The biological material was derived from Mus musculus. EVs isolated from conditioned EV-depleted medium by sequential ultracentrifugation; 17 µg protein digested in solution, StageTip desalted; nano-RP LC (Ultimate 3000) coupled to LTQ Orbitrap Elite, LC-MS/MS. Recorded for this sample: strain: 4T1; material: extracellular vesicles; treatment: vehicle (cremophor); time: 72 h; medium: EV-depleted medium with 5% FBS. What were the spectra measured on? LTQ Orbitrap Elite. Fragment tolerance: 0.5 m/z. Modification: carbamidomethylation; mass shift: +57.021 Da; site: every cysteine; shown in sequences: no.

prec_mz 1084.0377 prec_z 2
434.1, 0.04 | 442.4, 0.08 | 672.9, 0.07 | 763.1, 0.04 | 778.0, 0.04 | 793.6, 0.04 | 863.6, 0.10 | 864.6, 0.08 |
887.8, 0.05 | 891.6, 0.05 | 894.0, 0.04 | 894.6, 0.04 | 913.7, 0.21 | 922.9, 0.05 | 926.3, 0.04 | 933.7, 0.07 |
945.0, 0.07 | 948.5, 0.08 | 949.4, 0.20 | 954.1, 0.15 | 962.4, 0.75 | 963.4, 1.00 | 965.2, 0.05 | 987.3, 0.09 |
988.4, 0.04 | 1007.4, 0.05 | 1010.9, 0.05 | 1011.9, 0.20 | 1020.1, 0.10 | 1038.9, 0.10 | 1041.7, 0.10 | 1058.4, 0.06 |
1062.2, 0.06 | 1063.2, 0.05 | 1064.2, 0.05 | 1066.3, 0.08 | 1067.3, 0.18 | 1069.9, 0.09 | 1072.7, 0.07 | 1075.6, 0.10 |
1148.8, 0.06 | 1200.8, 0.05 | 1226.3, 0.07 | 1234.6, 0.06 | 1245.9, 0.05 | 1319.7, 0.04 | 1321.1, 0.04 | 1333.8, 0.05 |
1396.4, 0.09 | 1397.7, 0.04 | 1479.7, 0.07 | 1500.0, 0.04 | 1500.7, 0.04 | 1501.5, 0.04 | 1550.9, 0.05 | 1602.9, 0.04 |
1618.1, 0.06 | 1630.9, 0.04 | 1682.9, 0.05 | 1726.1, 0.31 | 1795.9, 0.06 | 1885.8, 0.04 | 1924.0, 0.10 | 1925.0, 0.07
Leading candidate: HGKYMACCLLYRGDVVPK
Confidence in the match: firm, 99%
Molecular formula: C95H151N27O25S3 | Monoisotopic mass: 2166.0537 Da | Precursor mass error: +3.3 ppm | Share of listed intensity explained: 29% | Cleavages seen: 8 of 17 | Order taken from the database: H1-G2, K3-M5, C8-L10, R12-D14, P17-K18
Assignments: 442.4 y4 | 863.6 b14++ | 933.7 y8 | 962.4 b16++ | 987.3 y16++ | 1234.6 b10 | 1319.7 y11 | 1397.7 b11 | 1479.7 y12 | 1550.9 y13 | 1726.1 b14 | 1924.0 b16 | 1925.0 b16 M+1